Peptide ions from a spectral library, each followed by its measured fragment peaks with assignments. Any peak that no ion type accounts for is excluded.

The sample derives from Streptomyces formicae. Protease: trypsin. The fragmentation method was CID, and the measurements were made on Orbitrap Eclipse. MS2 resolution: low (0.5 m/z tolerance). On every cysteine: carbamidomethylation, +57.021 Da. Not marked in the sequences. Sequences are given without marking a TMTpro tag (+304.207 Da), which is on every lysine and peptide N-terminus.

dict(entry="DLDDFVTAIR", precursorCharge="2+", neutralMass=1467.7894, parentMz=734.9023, ms2=[
    (420.2, 280, "b1"),
    (505.4, 87, "a2"),
    (533.4, 111, "b2"),
    (648.4, 579, "b3"),
    (706.5, 1000, "y6"),
    (707.4, 203, "y6 M+1"),
    (725.9, 326, "parent-18^2"),
    (763.4, 900, "b4"),
    (764.5, 89, "b4 M+1"),
    (803.5, 73, "y7-18"),
    (821.5, 613, "y7"),
    (822.5, 129, "y7 M+1"),
    (910.5, 215, "b5"),
    (936.6, 100, "y8"),
    (1009.5, 232, "b6"),
    (1049.6, 548, "y9"),
    (1050.6, 108, "y9 M+1"),
    (1110.6, 76, "b7"),
    (1181.6, 121, "b8"),
    (1294.7, 248, "b9")
])
Conf.: secure